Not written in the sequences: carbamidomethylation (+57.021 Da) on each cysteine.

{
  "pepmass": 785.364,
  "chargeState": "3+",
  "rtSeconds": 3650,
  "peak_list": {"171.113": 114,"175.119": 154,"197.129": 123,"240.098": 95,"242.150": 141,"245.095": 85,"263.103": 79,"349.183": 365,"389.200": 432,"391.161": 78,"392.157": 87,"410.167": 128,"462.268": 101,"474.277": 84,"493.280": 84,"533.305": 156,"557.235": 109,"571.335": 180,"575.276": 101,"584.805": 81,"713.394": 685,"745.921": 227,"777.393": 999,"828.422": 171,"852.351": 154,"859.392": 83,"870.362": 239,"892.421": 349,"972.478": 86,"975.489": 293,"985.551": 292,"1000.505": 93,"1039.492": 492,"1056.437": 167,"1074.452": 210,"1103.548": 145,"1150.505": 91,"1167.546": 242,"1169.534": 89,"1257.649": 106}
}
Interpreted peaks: y1+ +R 175.119, y3+ +SS 349.183, y4+ +I 462.268, y5+ +A 533.305, y7+ +PM[Oxidation] 777.393, y7++ 389.200, y8+ +D 892.421, y9+ +F 1039.492, y10+ +Q 1167.546, b7+ 870.362, b9+ +FG 1074.452, y7-CH4SO+ 713.394, y8-CH4SO+ 828.422, y9-CH4SO+ 975.489, y10-CH4SO+ 1103.548, y10-H2O++ 575.276, b2-NH3+ 240.098, b7-H2O+ 852.351, b9-H2O+ 1056.437, b10-H2O+ 1169.534, int. GL 171.113, int. LQ 242.150, int. PM[Oxidation] 245.095, int. DF 263.103, int. QFD 391.161
Peptide candidates: {"QQTSFYDFGLQFDPM[Oxidation]AISSR": "99%"}
Chemical formula: C105H152N26O34S; Theoretical neutral mass: 2353.0685 Da; Bond coverage: 10 of 19; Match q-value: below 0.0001; Source protein: Porin (H16_A3402, Q0K6A1); Observed mass: 2353.070 Da; Stretches of unproven order: Q1-D7, F8-G9, P14-M15

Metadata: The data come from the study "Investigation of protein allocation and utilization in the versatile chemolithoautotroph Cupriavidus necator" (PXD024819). Organism(s): Cupriavidus necator H16. Conditions of this sample: strain: H16 (DSM 428); genome: GCA_000009285.2; material: whole cells; setting: chemostat steady state; medium: minimal medium, ammonium limitation (fructose carbon source); dilution rate: 0.20 per hour. The protease used was trypsin. Run on Q Exactive HF, fragmented with HCD.